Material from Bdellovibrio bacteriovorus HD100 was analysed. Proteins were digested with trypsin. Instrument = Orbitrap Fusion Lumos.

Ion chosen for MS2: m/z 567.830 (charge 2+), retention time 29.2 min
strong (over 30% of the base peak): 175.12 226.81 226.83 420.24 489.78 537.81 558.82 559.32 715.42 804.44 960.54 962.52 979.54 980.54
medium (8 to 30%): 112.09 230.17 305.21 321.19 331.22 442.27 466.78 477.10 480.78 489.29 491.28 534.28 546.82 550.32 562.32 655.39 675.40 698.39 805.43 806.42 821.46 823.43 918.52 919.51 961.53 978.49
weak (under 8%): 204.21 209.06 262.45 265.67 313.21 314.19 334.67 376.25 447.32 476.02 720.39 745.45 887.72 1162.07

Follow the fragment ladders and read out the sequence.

Neutral precursor mass: 1133.645 Da, from m/z 567.830 at charge 2+.

y-ion series, C-terminus onward, starting at 19.018 (water plus a proton):
y1 175.12: +156.10 = R
y2 331.22: +156.10 = R
y? 715.42: +384.20 = a gap (residues unknown)
Interval from the last y ion to the full peptide (MH+): 419.23 = D with the terminal +304.21

We read the b series from the N-terminus, starting from a proton (1.007):
b1 420.24: +419.23 = D with the terminal +304.21
b2 491.28: +71.04 = A
b3 562.32: +71.04 = A
b4 675.40: +113.08 = L/I
b5 804.44: +129.04 = E
b6 960.54: +156.10 = R
Step from the final b ion to the whole peptide (MH+ - H2O): 156.10 = R

matched_peptide = (+304.21)-DAALERR; calculated_mass = 1133.648 Da. The steps do not tell L from I, so the letters chosen there are not shown by the ladders.

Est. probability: 98%
Ion assignments: imm R-17 at 112.09; y1 at 175.12; intact tag at 305.21; y2-18 at 313.21; y2-17 at 314.19; y2 at 331.22; b1 at 420.24; b6^2 at 480.78; b2 at 491.28; prec-18^2 at 558.82; prec-17^2 at 559.32; b3 at 562.32; b4 at 675.40; y6-17 at 698.39; y6 at 715.42; b5 at 804.44; b6 at 960.54